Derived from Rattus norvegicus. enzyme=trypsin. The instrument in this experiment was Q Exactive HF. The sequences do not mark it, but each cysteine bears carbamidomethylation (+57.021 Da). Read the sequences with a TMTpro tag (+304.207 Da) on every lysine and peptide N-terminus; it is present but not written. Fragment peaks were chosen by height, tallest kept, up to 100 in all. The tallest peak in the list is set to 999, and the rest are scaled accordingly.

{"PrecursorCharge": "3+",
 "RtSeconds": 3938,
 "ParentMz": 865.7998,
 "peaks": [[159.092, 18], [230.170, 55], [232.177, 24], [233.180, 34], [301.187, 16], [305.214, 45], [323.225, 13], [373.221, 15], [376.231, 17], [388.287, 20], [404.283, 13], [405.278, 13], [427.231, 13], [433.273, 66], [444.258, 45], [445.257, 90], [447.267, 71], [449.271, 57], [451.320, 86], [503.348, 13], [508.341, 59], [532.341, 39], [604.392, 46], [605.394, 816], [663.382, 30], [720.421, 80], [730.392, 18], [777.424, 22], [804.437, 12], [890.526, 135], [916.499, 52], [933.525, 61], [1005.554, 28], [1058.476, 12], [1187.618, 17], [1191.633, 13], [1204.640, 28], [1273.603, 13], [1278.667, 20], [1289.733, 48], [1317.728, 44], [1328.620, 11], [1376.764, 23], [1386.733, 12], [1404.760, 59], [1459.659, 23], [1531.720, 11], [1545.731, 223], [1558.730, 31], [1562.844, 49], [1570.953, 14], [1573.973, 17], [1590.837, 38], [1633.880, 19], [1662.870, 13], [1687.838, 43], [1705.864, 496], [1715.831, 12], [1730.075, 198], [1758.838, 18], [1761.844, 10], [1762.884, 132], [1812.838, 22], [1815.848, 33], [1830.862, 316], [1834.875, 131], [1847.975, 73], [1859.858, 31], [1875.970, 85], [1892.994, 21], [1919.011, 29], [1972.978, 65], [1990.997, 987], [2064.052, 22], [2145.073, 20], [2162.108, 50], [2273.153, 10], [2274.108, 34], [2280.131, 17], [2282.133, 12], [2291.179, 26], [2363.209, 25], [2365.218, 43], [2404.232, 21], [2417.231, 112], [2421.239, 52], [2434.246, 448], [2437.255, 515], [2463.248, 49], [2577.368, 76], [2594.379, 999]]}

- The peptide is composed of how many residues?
  A total of 18 residues.

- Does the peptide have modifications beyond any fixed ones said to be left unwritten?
  No modifications to list.

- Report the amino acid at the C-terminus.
  Lysine, K.

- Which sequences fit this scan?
  QVMNRPSSISWDGLDPGK
Confidence: 99%

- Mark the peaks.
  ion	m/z
immonium W	159.092
whole tag	305.214
a1+	405.278
b1+	433.273
y1+	451.320
y2+	508.341
b2+	532.341
y3+	605.394
b3+	663.382
y4+	720.421
b4+	777.424
y6+	890.526
b5-NH3+	916.499
b5+	933.525
y7+	1005.554
b8-NH3+	1187.618
y8+	1191.633
b8+	1204.640
y9+	1278.667
a9+	1289.733
b9+	1317.728
a10+	1376.764
b10+	1404.760
a11+	1562.844
b11+	1590.837
y13+	1662.870
b12+	1705.864
b13+	1762.884
a14+	1847.975
b14+	1875.970
b15-H2O+	1972.978
b15+	1990.997
y16+	2064.052
b17+	2145.073

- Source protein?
  Phosphatidylethanolamine-binding protein 1 (Pebp1, P31044), residues 45 to 62.